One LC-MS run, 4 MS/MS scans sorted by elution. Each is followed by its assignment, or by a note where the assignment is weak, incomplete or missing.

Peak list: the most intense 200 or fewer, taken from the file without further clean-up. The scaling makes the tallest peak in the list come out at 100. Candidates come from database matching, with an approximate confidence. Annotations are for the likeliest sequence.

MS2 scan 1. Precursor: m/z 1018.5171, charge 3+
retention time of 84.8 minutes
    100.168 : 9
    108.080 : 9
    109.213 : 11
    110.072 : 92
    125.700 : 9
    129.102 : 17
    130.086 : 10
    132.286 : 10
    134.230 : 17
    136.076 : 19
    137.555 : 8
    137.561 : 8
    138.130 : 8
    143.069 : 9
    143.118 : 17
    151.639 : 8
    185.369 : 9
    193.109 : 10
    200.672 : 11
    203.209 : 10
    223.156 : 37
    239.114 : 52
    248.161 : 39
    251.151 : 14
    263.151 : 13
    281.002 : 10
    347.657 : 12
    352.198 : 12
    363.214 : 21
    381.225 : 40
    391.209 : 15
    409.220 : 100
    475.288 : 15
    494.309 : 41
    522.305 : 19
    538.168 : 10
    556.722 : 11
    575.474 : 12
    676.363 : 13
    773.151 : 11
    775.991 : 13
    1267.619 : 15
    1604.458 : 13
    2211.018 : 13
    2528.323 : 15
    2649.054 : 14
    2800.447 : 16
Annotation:
* 110.072 = immonium H
* 129.102 = y1-H2O
* 130.086 = y1-NH3
* 136.076 = immonium Y
* 143.118 = a2
* 248.161 = y2
* 352.198 = int ITH
* 381.225 = a4
* 391.209 = b4-H2O
* 409.220 = b4
* 475.288 = y4
* 494.309 = a5
* 522.305 = b5
* 676.363 = y6
Sequence: GITHIGYTDLPSRMATQASTLYSNNITK 60% or something unlisted 40%
Neutral mass: 3052.529 Da

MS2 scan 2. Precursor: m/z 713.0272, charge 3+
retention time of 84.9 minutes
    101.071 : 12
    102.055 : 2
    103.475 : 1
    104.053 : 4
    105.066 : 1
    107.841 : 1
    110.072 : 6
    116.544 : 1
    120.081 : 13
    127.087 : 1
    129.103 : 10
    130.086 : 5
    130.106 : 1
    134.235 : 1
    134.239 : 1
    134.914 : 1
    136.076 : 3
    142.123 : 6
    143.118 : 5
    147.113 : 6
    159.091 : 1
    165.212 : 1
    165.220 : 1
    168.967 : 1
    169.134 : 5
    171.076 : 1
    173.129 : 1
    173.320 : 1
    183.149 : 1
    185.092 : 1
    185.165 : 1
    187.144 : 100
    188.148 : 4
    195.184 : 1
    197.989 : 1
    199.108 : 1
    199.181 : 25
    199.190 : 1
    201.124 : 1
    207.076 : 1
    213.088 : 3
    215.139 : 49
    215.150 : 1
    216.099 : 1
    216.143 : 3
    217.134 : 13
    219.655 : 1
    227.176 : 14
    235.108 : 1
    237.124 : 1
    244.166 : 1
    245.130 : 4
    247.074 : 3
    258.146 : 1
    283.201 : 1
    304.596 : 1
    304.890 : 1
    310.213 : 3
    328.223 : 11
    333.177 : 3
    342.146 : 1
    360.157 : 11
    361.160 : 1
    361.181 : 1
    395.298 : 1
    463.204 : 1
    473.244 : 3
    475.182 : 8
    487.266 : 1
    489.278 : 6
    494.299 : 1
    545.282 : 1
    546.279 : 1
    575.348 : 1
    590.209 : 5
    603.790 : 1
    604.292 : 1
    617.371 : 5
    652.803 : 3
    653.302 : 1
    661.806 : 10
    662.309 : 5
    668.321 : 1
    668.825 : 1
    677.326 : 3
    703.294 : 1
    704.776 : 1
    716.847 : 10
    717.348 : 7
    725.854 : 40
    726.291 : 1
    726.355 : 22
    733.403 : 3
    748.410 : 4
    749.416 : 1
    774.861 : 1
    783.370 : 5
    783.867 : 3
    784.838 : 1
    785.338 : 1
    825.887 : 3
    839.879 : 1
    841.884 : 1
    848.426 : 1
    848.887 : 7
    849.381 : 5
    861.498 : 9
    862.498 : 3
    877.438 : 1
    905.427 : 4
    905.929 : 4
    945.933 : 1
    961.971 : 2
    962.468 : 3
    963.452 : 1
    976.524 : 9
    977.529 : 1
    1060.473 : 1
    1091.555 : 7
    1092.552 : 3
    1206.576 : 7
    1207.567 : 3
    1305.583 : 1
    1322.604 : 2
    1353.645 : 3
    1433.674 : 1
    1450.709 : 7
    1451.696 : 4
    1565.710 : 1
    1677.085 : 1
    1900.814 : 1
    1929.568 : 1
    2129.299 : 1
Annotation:
* 102.055 = immonium E
* 104.053 = immonium M
* 120.081 = immonium F
* 129.103 = y1-H2O
* 130.086 = y1-NH3
* 130.106 = y1-H2O M+1
* 147.113 = y1
* 185.092 = int DP-CO
* 187.144 = a2
* 188.148 = a2 M+1
* 199.181 = int II-CO
* 213.088 = int DP
* 215.139 = b2
* 216.143 = b2 M+1
* 227.176 = int II
* 245.130 = int LM
* 247.074 = int MD
* 258.146 = y2-H2O
* 310.213 = b3-H2O
* 328.223 = b3
* 333.177 = y3
* 360.157 = int LMD
* 361.160 = int LMD M+1
* 473.244 = int ILMD
* 475.182 = int DPFD
* 489.278 = y4
* 546.279 = y9 2+
* 590.209 = int PFDDD
* 603.790 = y10 2+
* 604.292 = y10 2+ M+1
* 617.371 = y5
* 668.321 = y11-H2O 2+
* 668.825 = y11-H2O 2+ M+1
* 677.326 = y11 2+
* 703.294 = int PFDDDL
* 716.847 = y12-H2O 2+
* 717.348 = y12-H2O 2+ M+1
* 725.854 = y12 2+
* 726.355 = y12 2+ M+1
* 748.410 = y6
* 749.416 = y6 M+1
* 774.861 = y13-NH3 2+
* 783.370 = y13 2+
* 783.867 = y13 2+ M+1
* 839.879 = y14-H2O 2+
* 848.887 = y14 2+
* 849.381 = y14 2+ M+1
* 861.498 = y7
* 862.498 = y7 M+1
* 905.427 = y15 2+
* 905.929 = y15 2+ M+1
* 961.971 = y16 2+
* 962.468 = y16 2+ M+1
* 976.524 = y8
* 977.529 = y8 M+1
* 1091.555 = y9
* 1092.552 = y9 M+1
* 1206.576 = y10
* 1353.645 = y11
* 1433.674 = y12-NH3
* 1450.709 = y12
Sequence: TIILMDPFDDDLMKRGEK 99%
Modifications: none
Neutral mass: 2136.060 Da
Stretches of unproven order: T1-I2, G16-E17

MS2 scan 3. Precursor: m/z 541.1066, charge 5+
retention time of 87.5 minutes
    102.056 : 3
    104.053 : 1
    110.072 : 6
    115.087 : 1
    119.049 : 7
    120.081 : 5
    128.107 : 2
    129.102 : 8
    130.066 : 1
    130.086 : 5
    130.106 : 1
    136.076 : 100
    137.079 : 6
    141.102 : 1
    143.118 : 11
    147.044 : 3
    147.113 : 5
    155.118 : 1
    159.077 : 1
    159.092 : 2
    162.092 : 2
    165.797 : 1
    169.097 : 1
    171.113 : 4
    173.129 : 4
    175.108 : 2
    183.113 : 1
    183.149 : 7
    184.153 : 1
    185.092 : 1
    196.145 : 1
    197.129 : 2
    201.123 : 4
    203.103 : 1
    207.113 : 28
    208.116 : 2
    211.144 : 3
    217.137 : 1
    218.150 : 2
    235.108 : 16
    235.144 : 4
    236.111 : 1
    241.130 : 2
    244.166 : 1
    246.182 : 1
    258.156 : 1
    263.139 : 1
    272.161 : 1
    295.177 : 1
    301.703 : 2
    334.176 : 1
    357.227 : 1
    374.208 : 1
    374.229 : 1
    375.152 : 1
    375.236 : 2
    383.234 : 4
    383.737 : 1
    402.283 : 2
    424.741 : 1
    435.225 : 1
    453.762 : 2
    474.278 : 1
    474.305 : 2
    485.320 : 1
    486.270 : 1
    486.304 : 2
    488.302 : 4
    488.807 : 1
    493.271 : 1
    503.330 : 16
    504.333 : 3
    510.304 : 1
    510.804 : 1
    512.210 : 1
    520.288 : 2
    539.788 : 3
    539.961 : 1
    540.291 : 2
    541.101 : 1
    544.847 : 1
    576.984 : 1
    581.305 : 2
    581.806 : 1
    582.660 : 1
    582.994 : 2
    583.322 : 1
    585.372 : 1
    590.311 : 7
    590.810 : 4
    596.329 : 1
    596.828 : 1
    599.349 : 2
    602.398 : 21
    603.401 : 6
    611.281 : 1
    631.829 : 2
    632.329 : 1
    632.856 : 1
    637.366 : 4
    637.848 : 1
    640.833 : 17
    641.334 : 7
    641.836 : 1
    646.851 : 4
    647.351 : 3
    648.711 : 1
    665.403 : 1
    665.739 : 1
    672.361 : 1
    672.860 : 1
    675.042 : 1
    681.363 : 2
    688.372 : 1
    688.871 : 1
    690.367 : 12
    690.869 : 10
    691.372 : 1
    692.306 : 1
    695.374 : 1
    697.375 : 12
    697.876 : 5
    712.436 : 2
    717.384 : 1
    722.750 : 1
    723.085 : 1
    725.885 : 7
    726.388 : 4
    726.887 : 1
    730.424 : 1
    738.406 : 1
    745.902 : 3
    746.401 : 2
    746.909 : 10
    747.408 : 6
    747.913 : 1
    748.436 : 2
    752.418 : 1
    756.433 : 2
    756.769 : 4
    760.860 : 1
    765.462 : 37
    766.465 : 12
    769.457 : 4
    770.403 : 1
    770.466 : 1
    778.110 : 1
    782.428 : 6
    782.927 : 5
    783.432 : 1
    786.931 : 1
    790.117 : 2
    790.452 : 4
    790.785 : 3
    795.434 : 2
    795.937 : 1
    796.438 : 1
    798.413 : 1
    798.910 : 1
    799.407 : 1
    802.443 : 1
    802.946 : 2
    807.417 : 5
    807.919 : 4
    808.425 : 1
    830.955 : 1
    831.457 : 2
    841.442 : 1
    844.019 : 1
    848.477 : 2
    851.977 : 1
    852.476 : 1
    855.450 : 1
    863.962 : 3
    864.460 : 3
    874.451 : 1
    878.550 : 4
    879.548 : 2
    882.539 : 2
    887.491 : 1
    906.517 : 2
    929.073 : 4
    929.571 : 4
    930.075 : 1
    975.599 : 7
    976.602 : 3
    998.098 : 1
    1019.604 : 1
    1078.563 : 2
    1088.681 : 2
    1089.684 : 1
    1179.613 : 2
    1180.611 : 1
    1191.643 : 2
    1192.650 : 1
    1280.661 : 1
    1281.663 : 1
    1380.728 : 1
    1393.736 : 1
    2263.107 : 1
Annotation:
* 110.072 = immonium H
* 129.102 = y1-H2O
* 130.086 = y1-NH3
* 130.106 = y1-H2O M+1
* 136.076 = immonium Y
* 137.079 = immonium Y M+1
* 143.118 = int AV-CO
* 147.113 = y1
* 159.077 = int TG
* 171.113 = int AV
* 173.129 = int VT-CO
* 175.108 = int TT-CO
* 183.113 = int VT-H2O
* 183.149 = int LP-CO
* 184.153 = int LP-CO M+1
* 185.092 = int TT-H2O
* 201.123 = int VT
* 203.103 = int TT
* 207.113 = a2
* 208.116 = a2 M+1
* 211.144 = int LP
* 235.108 = b2
* 235.144 = int YV-CO
* 236.111 = b2 M+1
* 246.182 = y2
* 258.156 = int RT
* 263.139 = int YV
* 272.161 = int AVT
* 301.703 = y5 2+
* 334.176 = b3
* 357.227 = int VTR
* 374.208 = int PIY
* 374.229 = y6-H2O 2+
* 375.152 = int TTGD
* 383.234 = y6 2+
* 383.737 = y6 2+ M+1
* 402.283 = y3
* 435.225 = b4
* 485.320 = y4-H2O
* 486.270 = int RTLD
* 486.304 = y4-NH3
* 488.302 = y8 2+
* 488.807 = y8 2+ M+1
* 503.330 = y4
* 504.333 = y4 M+1
* 520.288 = int YVTR
* 544.847 = y9 2+
* 585.372 = y5-NH3
* 602.398 = y5
* 603.401 = y5 M+1
* 665.403 = y17 3+
* 665.739 = y17 3+ M+1
* 722.750 = y19 3+
* 723.085 = y19 3+ M+1
* 730.424 = int PIYVTR
* 748.436 = y6-NH3
* 756.433 = y20 3+
* 756.769 = y20 3+ M+1
* 765.462 = y6
* 766.465 = y6 M+1
* 790.117 = y21 3+
* 790.452 = y21 3+ M+1
* 790.785 = y21 3+ M+2
* 798.413 = b15-H2O 2+
* 798.910 = b15-H2O 2+ M+1
* 799.407 = b15-H2O 2+ M+2
* 807.417 = b15 2+
* 807.919 = b15 2+ M+1
* 808.425 = b15 2+ M+2
* 844.019 = y14 2+
* 855.450 = b16-NH3 2+
* 863.962 = b16 2+
* 864.460 = b16 2+ M+1
* 878.550 = y7
* 879.548 = y7 M+1
* 929.073 = y16 2+
* 929.571 = y16 2+ M+1
* 930.075 = y16 2+ M+2
* 975.599 = y8
* 976.602 = y8 M+1
* 1088.681 = y9
* 1089.684 = y9 M+1
Sequence: YAVTTGDHGIIRTLDLPIYVTRVK 99%
Modifications: none
Neutral mass: 2700.497 Da
Stretches of unproven order: Y1-A2, G6-D7, G9-I10, I11-D15

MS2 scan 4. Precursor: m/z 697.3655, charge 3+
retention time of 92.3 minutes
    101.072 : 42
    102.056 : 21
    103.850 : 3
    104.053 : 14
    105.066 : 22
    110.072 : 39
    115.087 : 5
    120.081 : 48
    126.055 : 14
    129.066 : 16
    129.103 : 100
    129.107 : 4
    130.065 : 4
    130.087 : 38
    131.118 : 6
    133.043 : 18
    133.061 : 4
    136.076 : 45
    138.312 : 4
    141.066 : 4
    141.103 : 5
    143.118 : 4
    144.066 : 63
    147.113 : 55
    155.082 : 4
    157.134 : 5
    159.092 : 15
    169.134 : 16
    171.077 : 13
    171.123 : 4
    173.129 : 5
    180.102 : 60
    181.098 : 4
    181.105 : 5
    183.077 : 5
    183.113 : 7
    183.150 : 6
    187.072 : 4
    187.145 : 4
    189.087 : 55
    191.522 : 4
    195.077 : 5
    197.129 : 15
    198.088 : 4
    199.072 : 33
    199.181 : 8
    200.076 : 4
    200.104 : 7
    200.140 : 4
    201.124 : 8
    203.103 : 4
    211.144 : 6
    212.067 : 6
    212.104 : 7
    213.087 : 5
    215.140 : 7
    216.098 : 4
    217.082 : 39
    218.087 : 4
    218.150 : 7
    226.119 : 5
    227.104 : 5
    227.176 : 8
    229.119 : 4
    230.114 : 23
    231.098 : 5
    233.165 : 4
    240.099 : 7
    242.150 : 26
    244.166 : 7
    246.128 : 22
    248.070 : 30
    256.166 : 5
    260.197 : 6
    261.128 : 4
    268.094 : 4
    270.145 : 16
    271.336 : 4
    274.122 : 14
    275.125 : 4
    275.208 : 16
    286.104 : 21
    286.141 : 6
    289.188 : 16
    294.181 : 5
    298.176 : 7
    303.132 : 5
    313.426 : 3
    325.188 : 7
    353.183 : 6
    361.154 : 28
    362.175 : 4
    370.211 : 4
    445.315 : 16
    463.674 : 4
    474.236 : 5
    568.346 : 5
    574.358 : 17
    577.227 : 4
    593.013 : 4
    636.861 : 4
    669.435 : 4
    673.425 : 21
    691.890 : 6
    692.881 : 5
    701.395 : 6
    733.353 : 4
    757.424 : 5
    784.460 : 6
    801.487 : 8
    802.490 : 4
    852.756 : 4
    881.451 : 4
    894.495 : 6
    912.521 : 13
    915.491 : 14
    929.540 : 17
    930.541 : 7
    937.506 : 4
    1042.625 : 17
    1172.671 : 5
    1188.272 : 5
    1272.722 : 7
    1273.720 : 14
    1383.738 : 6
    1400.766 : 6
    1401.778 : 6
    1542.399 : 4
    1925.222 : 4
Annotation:
* 101.072 = immonium Q
* 102.056 = immonium E
* 129.103 = y1-H2O
* 130.087 = y1-NH3
* 133.043 = immonium C(cam)
* 147.113 = y1
* 189.087 = a2
* 199.072 = b2-H2O
* 200.076 = b2-H2O M+1
* 217.082 = b2
* 218.087 = b2 M+1
* 275.208 = y2
* 286.104 = b3-H2O
* 286.141 = int VEG
* 361.154 = int SC(cam)L
* 370.211 = int LQQ
* 445.315 = y4
* 474.236 = int SC(cam)LL
* 574.358 = y5
* 577.227 = b5
* 636.861 = y11 2+
* 673.425 = y6
* 691.890 = y12-H2O 2+
* 784.460 = y7-NH3
* 801.487 = y7
* 802.490 = y7 M+1
* 912.521 = y8-NH3
* 929.540 = y8
* 930.541 = y8 M+1
* 937.506 = y16 2+
* 1042.625 = y9
* 1272.722 = y11
* 1383.738 = y12-NH3
* 1400.766 = y12
* 1401.778 = y12 M+1
Sequence: DTSC(cam)LLQTELQQVEGLKK 99%
Modifications: carbamidomethylation on C4
Neutral mass: 2089.075 Da
Stretches of unproven order: D1-T2, S3-L5, T8-E9, G15-L16

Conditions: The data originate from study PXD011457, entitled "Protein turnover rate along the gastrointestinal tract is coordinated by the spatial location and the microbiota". organism=Mus musculus. Sample details: fraction: SAX fraction pH 3. Proteins were subjected to digestion with trypsin. The spectra were recorded with HCD fragmentation.